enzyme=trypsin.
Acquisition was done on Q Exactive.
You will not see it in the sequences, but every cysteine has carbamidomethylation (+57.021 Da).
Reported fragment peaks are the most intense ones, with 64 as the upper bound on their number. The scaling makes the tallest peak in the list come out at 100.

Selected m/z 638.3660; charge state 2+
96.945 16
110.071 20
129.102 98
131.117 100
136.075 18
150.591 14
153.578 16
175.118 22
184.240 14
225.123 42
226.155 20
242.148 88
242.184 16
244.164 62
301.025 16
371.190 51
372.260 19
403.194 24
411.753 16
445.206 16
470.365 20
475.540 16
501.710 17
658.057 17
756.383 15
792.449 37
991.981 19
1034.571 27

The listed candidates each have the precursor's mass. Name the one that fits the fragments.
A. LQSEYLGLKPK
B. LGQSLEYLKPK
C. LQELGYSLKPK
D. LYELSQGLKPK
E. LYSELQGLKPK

C

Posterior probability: 99%
Assigned peaks:
mz,ion
129.102,y1-H2O
136.075,immonium Y
225.123,b2-NH3
226.155,y2-H2O
242.148,b2
242.184,internal LK
244.164,y2
371.190,b3
372.260,y3
792.449,y7
1034.571,y9